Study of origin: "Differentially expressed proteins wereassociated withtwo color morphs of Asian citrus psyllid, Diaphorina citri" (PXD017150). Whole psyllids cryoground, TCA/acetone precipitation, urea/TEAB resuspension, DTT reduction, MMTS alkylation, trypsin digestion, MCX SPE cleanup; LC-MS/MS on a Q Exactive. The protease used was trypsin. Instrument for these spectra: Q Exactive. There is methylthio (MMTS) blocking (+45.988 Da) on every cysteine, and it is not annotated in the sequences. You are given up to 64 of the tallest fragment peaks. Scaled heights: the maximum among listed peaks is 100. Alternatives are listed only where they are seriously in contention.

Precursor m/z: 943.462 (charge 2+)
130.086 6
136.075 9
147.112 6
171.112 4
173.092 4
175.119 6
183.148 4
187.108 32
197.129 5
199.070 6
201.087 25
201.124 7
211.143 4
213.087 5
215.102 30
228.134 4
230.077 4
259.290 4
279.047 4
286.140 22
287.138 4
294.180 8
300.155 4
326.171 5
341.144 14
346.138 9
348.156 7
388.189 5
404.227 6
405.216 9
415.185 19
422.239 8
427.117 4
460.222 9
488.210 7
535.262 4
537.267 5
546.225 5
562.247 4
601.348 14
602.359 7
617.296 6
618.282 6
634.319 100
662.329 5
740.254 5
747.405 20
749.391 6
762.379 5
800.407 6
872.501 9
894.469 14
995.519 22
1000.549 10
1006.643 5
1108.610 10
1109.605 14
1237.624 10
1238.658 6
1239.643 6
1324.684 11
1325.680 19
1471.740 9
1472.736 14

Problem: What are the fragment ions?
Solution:
m/z 147.112: y1 +K
m/z 294.180: y2 +F
m/z 422.239: y3 +Q
m/z 537.267: y4 +D
m/z 634.319: y5 +P
m/z 747.405: y6 +L
m/z 894.469: y7 +F
m/z 995.519: y8 +T
m/z 1108.610: y9 +L
m/z 1324.684: y11 +SE
m/z 1471.740: y12 +F
m/z 215.102: b2 +DV
m/z 286.140: b3 +A
m/z 415.185: b4 +E
m/z 562.247: b5 +F
m/z 130.086: y1-NH3
m/z 404.227: y3-H2O
m/z 405.216: y3-NH3
m/z 617.296: y5-NH3
m/z 187.108: a2
m/z 171.112: internal-VA
m/z 173.092: internal-AE-CO
m/z 183.148: internal-LP-CO
m/z 201.087: internal-AE
m/z 211.143: internal-LP
m/z 213.087: internal-PD
m/z 300.155: internal-VAE
m/z 326.171: internal-LPD
m/z 341.144: internal-PDQ
m/z 348.156: internal-AEF
m/z 488.210: internal-PDQF
m/z 1472.736: y12 isotope

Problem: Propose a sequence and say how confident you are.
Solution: DVAEFSELTFLPDQFK, probability 0.99

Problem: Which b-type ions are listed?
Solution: b2, b3, b4 and b5.

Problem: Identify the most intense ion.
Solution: For m/z 634.319, the assignment is y5: the last 5 residues (PDQFK), charge 1+.

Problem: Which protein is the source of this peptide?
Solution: Staphylococcal nuclease domain-containing protein 1 (LOC103513620, A0A3Q0J2B4), residues 358 to 373.

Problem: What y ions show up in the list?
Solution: y1, y2, y3, y4, y5, y6, y7, y8, y9, y11 and y12.